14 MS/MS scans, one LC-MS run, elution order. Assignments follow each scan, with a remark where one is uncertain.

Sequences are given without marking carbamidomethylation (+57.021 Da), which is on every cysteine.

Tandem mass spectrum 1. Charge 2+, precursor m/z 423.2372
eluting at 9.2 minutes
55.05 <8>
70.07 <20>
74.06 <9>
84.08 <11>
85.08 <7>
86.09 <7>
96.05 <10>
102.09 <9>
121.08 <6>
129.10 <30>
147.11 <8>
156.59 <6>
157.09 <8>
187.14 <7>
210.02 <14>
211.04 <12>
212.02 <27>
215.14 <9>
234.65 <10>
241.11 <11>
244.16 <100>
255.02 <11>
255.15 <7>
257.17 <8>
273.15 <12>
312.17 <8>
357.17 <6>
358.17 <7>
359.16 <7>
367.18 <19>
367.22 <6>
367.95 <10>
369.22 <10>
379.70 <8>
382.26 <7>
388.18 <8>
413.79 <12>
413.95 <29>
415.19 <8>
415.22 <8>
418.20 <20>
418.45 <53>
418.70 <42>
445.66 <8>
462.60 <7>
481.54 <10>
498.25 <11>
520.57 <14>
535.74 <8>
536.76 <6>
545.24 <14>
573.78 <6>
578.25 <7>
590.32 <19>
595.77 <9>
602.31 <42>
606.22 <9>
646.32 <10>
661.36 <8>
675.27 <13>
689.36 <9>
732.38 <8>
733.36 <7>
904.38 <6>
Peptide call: ITK[Carbamyl]TDPK (65%)
Peak identities:
70.07 P immonium
84.08 K-NH3 immonium
86.09 L/I immonium
129.10 y1-H2O
187.14 a2
215.14 b2
244.16 y2
388.18 K[Carbamyl]TD internal
602.31 b5
732.38 y6

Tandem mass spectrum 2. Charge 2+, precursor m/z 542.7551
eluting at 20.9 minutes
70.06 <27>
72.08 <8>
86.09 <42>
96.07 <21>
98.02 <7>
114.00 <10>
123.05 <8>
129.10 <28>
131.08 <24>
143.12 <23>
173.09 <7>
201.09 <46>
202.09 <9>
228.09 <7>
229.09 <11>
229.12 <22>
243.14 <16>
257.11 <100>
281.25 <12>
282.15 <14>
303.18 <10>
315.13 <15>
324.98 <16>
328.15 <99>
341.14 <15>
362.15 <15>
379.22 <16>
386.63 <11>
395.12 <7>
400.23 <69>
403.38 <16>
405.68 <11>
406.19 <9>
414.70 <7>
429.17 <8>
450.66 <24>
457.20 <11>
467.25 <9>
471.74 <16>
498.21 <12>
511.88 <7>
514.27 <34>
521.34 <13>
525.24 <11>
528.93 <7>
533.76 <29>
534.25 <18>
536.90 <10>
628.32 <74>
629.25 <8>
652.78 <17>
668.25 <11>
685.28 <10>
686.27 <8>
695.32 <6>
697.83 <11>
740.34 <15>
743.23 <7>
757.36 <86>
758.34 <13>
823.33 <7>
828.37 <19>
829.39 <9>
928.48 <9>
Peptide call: [Formyl]-DLAENNPGAR (85%)
PTMs: formylation on the N-terminus; Formula: C43H69N15O18; Monoisotopic mass: 1083.4945 Da; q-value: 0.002; Stretches of unproven order: D1-L2, G8-R10
Peak identities:
86.09 L/I immonium
173.09 AE-CO internal
201.09 AE internal
229.12 a2
257.11 b2
303.18 y3
315.13 AEN internal
328.15 b3
400.23 y4
406.19 y8-NH3++
414.70 y8++
429.17 AENN internal
457.20 b4
514.27 y5
533.76 precursor-H2O++
534.25 precursor-NH3++
628.32 y6
668.25 b6-NH3
685.28 b6
740.34 y7-NH3
757.36 y7

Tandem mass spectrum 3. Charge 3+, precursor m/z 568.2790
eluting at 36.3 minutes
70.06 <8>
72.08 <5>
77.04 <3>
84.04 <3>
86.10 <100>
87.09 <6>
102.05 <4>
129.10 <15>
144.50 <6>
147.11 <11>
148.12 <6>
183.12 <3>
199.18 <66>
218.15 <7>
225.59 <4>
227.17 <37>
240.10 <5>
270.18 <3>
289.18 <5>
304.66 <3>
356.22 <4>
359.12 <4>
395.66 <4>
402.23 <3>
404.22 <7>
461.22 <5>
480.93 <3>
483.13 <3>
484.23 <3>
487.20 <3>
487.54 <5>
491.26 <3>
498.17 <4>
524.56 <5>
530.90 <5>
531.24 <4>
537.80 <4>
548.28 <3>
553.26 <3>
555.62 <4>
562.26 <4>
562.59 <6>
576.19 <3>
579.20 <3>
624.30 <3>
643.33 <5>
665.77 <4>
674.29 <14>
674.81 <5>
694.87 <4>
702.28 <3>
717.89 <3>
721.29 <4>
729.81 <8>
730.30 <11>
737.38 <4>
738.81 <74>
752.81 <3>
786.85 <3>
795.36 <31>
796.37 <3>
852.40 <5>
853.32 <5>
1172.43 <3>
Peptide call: LLEQDN[Deamidated]HDLGYDAAK (75%) / LLEQ[Deamidated]DNHDLGYDAAK (15%)
Protein: Chaperonin CPN60-2 (L484_015157, W9SB24)
Peak identities (top candidate):
86.10 L/I immonium
102.05 E immonium
129.10 y1-H2O
147.11 y1
199.18 a2
218.15 y2
227.17 b2
289.18 y3
356.22 b3
359.12 QDN[Deamidated] internal
404.22 y4
531.24 b9-H2O++
562.26 precursor-H2O+++
562.59 precursor-NH3+++
624.30 y6
665.77 y12-NH3++
674.29 y12++
729.81 y13-H2O++
730.30 y13-NH3++
737.38 y7
738.81 y13++
786.85 y14-NH3++
795.36 y14++
852.40 y8

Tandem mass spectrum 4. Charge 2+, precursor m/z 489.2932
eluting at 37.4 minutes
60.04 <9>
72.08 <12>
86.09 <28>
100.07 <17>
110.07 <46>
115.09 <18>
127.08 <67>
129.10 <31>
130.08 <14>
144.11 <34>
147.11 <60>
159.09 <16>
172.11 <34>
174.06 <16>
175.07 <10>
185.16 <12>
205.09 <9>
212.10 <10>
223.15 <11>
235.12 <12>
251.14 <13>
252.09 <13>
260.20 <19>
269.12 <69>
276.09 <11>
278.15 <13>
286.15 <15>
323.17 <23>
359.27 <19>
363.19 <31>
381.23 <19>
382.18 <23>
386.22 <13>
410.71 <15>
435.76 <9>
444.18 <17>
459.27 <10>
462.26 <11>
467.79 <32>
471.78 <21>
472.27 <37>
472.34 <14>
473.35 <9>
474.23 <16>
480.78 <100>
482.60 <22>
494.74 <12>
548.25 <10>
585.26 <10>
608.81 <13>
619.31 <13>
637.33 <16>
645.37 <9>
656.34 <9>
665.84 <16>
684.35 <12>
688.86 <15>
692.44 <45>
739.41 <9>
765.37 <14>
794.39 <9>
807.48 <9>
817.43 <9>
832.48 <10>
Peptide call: K[Carbamyl]NGYIVIK (90%)
PTMs: carbamylation on K1; Formula: C45H76N12O12; Monoisotopic mass: 976.5706 Da; Stretches of unproven order: K1-N2, G3-Y4
Peak identities:
72.08 V immonium
86.09 L/I immonium
129.10 y1-H2O
130.08 y1-NH3
144.11 a1
147.11 y1
260.20 y2
269.12 b2-NH3
286.15 b2
359.27 y3
472.34 y4
480.78 precursor-NH3++
619.31 b5
692.44 y6

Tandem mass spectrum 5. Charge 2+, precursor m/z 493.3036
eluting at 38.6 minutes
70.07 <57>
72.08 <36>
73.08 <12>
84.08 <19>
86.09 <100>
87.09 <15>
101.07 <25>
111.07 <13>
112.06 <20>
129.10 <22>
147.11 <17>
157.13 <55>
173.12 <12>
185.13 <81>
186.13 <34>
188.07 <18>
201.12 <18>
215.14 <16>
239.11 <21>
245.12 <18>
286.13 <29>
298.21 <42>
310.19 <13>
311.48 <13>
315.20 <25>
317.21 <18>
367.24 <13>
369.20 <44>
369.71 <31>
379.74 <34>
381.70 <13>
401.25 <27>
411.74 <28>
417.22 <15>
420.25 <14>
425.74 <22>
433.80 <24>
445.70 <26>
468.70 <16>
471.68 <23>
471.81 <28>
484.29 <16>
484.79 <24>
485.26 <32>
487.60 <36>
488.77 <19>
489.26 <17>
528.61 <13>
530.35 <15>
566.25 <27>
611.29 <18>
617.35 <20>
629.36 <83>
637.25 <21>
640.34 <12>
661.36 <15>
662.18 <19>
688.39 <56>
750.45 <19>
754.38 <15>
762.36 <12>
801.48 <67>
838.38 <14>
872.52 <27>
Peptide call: IALAEK[Carbamyl]GIK (90%)
PTMs: carbamylation on K6; Formula: C44H80N12O13; Monoisotopic mass: 984.5968 Da; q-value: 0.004; Stretches of unproven order: E5-K6, G7-I8
Peak identities:
84.08 K-NH3 immonium
86.09 L/I immonium
147.11 y1
157.13 a2
185.13 b2
298.21 b3
317.21 y3
401.25 y7++
411.74 b8-NH3++
420.25 b8++
484.29 precursor-H2O++
484.79 precursor-NH3++
617.35 y5
688.39 y6
801.48 y7
872.52 y8

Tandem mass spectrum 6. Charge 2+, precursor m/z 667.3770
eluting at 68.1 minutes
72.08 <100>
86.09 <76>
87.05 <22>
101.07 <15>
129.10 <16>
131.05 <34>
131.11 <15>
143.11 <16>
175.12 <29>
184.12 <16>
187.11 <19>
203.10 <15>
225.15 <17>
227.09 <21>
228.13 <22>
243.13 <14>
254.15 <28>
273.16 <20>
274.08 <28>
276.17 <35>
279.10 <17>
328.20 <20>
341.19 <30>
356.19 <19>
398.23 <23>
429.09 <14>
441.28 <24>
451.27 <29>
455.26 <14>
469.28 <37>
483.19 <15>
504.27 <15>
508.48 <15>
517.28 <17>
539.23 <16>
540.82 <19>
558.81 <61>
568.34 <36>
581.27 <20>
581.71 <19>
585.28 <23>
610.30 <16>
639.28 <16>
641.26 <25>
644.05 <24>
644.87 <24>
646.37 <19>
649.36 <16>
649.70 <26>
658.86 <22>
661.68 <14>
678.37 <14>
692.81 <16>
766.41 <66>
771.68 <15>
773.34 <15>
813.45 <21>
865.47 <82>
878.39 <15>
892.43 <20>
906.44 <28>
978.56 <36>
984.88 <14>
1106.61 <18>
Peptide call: GAVGALVVYD[Methyl]ISR (85%)
PTMs: methylation on D10; Formula: C60H100N16O18; Monoisotopic mass: 1332.7402 Da; Protein: Ras-related protein RABA5c (L484_015836, W9RDQ1); Stretches of unproven order: G1-V3, G4-A5, V8-Y9, D10-S12
Peak identities:
72.08 V immonium
86.09 L/I immonium
175.12 y1
228.13 b3
328.20 a5
356.19 b5
441.28 a6
451.27 b6-H2O
469.28 b6
504.27 y4
568.34 b7
658.86 precursor-NH3++
766.41 y6
865.47 y7
978.56 y8
1106.61 y10

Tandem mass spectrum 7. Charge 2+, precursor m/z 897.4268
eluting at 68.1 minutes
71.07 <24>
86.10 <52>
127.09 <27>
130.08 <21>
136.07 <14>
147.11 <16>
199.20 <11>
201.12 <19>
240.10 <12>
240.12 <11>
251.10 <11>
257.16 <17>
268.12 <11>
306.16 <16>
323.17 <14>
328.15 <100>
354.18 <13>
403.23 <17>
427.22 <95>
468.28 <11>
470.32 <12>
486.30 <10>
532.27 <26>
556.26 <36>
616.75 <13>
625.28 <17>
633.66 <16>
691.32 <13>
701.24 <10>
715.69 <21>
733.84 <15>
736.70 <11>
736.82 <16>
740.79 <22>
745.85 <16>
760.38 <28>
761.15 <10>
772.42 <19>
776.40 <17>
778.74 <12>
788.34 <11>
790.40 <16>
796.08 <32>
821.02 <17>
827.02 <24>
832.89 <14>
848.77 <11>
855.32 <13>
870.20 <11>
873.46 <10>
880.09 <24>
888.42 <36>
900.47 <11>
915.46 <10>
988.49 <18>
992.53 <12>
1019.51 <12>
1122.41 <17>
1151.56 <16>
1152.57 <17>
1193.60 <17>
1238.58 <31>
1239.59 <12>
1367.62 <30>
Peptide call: [Formyl]-LEGVESYDIDIEQQK (90%)
PTMs: formylation on the N-terminus; Formula: C77H120N18O31; Monoisotopic mass: 1792.8367 Da; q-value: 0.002; Protein: Copper transport protein ATOX1 (L484_018316, W9QGD7); Stretches of unproven order: L1-G3, D10-I11
Peak identities:
86.10 L/I immonium
130.08 y1-NH3
147.11 y1
251.10 SY internal
328.15 b3
403.23 y3
427.22 b4
532.27 y4
556.26 b5
625.28 b6-H2O
733.84 y12++
760.38 y6
788.34 b7-H2O
873.46 y7
888.42 precursor-H2O++
988.49 y8
1151.56 y9
1152.57 y9 isotope
1238.58 y10
1367.62 y11

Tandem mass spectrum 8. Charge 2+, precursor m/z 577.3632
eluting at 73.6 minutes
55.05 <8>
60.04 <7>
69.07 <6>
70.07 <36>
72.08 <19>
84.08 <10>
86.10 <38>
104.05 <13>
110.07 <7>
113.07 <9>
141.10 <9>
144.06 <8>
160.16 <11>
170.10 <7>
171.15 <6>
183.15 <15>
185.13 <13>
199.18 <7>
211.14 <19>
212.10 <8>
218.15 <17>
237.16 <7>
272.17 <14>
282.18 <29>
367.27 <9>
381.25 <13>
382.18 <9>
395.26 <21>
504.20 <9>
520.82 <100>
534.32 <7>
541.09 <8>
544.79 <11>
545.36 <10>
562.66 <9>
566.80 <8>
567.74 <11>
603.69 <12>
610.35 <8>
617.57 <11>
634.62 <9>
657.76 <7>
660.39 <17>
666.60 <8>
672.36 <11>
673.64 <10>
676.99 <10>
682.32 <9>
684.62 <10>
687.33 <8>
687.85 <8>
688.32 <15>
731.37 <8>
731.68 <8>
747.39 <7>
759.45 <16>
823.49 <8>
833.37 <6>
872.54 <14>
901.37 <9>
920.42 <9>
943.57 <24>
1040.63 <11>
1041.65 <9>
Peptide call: not identified

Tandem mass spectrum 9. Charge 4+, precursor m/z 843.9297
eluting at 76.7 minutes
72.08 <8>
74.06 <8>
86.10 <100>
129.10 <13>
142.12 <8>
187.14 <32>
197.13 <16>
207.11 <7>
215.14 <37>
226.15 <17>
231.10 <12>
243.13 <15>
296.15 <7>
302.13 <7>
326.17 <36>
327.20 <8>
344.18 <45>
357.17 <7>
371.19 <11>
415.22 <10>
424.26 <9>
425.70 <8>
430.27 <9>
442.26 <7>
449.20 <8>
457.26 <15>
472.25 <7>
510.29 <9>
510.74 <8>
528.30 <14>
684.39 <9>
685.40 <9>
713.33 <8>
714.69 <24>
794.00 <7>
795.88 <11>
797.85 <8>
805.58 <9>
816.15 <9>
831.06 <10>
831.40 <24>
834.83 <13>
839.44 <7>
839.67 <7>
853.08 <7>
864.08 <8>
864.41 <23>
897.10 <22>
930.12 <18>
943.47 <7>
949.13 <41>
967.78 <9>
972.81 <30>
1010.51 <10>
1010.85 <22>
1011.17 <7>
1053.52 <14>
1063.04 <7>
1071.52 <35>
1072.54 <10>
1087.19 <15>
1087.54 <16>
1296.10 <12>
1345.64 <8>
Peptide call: unknown

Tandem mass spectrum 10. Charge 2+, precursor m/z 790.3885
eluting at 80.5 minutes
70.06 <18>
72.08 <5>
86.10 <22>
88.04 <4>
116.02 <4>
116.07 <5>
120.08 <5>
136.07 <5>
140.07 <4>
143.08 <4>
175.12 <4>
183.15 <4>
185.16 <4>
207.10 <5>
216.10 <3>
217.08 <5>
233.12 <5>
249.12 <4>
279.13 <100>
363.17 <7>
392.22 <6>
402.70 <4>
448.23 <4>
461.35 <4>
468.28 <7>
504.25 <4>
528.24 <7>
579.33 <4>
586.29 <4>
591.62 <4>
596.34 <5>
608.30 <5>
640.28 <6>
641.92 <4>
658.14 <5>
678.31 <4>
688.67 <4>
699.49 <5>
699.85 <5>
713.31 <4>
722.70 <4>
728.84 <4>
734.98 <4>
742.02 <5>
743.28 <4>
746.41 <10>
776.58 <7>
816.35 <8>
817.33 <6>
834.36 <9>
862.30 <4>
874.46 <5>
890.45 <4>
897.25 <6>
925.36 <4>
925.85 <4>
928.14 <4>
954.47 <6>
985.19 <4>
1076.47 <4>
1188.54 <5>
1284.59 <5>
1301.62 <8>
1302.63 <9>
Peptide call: NTFDDIQPGSIIPY (65%)
Peak identities:
70.06 P immonium
86.10 L/I immonium
120.08 F immonium
216.10 b2
279.13 y2
363.17 b3
392.22 y3
468.28 PGSII internal
746.41 y7
816.35 b7-H2O
817.33 b7-NH3
834.36 b7
874.46 y8
1188.54 b11
1284.59 b12-NH3
1301.62 b12
1302.63 b12 isotope

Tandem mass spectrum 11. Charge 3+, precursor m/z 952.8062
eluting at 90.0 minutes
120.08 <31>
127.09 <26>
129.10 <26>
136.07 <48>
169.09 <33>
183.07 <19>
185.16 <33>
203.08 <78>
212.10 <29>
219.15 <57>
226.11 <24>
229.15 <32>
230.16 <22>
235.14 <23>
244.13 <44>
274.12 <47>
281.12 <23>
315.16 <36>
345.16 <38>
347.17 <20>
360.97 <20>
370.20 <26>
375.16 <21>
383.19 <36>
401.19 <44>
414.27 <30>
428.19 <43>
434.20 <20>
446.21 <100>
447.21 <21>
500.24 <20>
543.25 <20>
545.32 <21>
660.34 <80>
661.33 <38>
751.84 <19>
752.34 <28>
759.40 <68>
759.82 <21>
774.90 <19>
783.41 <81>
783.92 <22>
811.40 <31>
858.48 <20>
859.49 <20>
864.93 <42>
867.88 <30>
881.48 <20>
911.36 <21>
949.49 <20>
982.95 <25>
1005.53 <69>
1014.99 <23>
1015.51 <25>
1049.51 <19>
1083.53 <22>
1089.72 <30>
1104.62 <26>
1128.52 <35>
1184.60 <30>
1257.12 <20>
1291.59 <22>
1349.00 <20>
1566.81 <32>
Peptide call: AMAATP[Oxidation]ADVK[Carbamyl]EFPNSYVFVVDMPGLK (25%) / AMAATPADVK[Carbamyl]EFP[Oxidation]NSYVFVVDMPGLK (15%)
The fragments leave the site open.
Peak identities (top candidate):
120.08 F immonium
136.07 Y immonium
203.08 b2
212.10 PN internal
244.13 AAT internal
274.12 b3
345.16 b4
414.27 y4
428.19 b5-H2O
446.21 b5
545.32 y5
660.34 y6
751.84 b14++
759.40 y7
774.90 y14-NH3++
783.41 y14++
858.48 y8
867.88 b16-H2O++
1005.53 y9
1049.51 b19++
1104.62 y10
1291.59 b12

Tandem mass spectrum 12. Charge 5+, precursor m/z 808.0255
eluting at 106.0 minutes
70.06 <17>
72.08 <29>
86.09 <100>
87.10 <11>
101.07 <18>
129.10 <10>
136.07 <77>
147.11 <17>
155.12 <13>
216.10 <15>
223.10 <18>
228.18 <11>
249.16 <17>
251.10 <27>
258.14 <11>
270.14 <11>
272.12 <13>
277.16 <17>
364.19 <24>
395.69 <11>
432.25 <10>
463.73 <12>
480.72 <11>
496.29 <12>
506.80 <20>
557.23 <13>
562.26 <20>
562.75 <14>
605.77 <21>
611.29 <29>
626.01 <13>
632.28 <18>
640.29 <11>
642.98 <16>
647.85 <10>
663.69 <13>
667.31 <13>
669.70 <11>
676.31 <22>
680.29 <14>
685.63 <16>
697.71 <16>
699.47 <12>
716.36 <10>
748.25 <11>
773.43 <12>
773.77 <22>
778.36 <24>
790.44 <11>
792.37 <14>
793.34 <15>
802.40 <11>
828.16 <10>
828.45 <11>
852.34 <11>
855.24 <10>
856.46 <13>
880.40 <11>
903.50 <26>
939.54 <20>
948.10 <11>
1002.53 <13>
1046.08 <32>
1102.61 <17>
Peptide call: unassigned

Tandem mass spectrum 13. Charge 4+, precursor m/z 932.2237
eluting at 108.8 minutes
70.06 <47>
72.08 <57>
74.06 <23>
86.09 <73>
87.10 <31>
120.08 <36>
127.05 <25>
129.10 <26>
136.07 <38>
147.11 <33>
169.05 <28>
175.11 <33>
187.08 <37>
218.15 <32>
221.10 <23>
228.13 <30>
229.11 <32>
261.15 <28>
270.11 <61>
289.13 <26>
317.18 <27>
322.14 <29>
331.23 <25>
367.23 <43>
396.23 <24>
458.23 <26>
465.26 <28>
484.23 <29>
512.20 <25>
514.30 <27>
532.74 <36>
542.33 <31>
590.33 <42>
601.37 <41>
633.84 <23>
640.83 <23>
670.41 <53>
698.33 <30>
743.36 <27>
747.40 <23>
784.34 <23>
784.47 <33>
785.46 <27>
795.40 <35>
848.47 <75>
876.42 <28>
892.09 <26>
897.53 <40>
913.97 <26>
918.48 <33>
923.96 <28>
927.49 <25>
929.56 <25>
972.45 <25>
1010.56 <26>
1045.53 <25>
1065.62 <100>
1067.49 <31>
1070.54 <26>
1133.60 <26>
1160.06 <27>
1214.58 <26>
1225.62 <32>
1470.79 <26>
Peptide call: LFIGGIAWDTTEENLRDYFGQYGEVTQTVIMR as its M+3 isotope (45%) / LFIGGIAWDTTEEN[Deamidated]LRDYFGQYGEVTQTVIMR as its M+2 isotope (10%)
Deamidation and a 13C precursor both add about 1 Da.
Peak identities (top candidate):
72.08 V immonium
74.06 T immonium
86.09 L/I immonium
120.08 F immonium
136.07 Y immonium
261.15 b2
289.13 y2-NH3
465.26 y8-H2O++
601.37 b6
747.40 y6
848.47 y7
1133.60 y10

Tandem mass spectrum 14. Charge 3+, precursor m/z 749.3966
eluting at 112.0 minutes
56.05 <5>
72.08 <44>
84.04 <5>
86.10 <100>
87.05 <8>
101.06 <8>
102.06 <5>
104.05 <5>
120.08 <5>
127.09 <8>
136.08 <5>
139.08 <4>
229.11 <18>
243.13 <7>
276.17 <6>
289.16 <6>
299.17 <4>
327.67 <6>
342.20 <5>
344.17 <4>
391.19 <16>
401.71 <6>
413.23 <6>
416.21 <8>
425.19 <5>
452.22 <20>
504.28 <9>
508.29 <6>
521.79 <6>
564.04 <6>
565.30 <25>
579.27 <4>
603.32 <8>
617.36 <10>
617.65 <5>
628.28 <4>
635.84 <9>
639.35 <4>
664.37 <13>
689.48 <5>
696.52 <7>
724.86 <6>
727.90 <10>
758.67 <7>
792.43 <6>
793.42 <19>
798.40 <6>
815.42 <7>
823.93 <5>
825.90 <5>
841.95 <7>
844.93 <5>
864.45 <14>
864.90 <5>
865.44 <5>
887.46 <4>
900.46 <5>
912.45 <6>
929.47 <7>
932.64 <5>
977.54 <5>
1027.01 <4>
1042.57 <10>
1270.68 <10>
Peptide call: IETELSNICDGILK[Carbamyl]LLDTR (40%)
Peak identities:
86.10 L/I immonium
87.05 N immonium
102.06 E immonium
276.17 y2
342.20 LLD internal
391.19 y3
504.28 y4
617.36 y5
815.42 b14++
900.46 b8

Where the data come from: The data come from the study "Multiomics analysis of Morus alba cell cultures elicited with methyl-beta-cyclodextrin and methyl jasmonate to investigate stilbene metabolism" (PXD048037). Origin (species): Morus alba. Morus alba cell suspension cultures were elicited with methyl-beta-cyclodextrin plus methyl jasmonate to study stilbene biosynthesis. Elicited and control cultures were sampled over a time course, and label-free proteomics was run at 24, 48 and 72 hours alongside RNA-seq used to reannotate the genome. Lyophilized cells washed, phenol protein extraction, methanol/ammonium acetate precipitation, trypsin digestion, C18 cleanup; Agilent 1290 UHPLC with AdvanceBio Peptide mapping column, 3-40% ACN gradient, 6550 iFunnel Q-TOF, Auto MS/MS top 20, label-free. Recorded for this sample: material: suspension culture cells; extract: total protein, phenol extraction, tryptic digest. The proteins had been digested by trypsin. Precursors were fragmented using CID; instrument: 6550 iFunnel Q-TOF LC/MS.